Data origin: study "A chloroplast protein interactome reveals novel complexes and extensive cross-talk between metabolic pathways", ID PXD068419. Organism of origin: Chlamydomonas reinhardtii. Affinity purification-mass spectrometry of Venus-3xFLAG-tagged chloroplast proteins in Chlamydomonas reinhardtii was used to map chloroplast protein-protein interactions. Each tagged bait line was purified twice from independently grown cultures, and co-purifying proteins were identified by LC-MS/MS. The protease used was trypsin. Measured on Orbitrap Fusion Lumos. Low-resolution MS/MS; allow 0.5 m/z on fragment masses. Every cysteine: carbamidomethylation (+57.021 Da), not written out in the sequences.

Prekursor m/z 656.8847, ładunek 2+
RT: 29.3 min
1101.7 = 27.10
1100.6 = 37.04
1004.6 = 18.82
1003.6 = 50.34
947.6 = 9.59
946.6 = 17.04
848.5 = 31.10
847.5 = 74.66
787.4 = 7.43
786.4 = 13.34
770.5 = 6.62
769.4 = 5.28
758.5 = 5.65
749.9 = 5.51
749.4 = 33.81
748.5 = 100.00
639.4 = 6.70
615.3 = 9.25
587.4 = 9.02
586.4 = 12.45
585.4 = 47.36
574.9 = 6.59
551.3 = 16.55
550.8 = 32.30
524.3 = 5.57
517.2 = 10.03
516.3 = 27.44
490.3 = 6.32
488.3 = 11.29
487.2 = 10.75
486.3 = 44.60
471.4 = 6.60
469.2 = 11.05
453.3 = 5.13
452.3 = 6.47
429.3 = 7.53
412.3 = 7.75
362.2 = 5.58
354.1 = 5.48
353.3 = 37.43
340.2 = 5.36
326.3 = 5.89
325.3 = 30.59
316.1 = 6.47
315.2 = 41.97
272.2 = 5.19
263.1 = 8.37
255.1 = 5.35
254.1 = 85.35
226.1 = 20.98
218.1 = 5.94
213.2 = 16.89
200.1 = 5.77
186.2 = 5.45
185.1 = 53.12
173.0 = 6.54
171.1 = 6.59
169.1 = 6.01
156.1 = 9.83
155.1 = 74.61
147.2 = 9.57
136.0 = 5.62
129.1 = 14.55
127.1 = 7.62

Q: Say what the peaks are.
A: 147.2 = y(1)+ +K; 218.1 = y(2)+ +A; 315.2 = y(3)+ +P; 429.3 = y(4)+ +N; 486.3 = y(5)+ +G; 585.4 = y(6)+ +V; 748.5 = y(7)+ +Y; 847.5 = y(8)+ +V; 946.6 = y(9)+ +V; 1003.6 = y(10)+ +G; 1100.6 = y(11)+ +P; 550.8 = y(11)++; 213.2 = b(2)+ +VI; 129.1 = y(1)-H2O+; 200.1 = y(2)-H2O+; 412.3 = y(4)-NH3+; 469.2 = y(5)-NH3+; 185.1 = a(2)+; 136.0 = imm. Y; 487.2 = y(5)+ isotope; 586.4 = y(6)+ isotope; 749.4 = y(7)+ isotope; 848.5 = y(8)+ isotope; 947.6 = y(9)+ isotope; 1004.6 = y(10)+ isotope; 1101.7 = y(11)+ isotope

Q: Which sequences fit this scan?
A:
1. VIPGVVYVGNPAK: 0.99

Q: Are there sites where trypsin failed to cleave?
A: Zero.